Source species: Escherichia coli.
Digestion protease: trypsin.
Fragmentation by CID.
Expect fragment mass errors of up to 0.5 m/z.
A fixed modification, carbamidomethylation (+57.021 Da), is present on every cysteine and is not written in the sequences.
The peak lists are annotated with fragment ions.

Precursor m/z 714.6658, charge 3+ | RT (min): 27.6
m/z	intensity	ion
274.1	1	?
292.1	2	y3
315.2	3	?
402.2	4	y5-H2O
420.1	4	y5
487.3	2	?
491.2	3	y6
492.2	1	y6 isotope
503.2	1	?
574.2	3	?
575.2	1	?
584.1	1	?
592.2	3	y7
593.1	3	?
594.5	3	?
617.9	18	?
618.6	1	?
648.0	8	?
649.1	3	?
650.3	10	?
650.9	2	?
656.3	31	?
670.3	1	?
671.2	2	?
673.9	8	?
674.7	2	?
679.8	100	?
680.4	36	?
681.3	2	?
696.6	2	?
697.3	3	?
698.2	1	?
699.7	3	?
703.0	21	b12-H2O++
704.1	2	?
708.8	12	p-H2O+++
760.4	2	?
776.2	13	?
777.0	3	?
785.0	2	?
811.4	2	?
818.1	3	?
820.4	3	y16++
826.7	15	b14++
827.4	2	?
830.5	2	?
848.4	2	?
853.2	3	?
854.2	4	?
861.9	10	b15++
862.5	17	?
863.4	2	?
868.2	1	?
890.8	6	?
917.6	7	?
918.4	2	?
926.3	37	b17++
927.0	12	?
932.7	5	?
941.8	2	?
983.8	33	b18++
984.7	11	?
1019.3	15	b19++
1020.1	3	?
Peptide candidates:
#1 LM(+15.99)EIAQQQHAQQQTAGADAS, probability 99%
Modifications: oxidation on M2
Precursor mass error: -2.4 ppm
Backbone bonds with an ion: 7 of 19
Species: Escherichia coli
Cleavage: one end was not made by the enzyme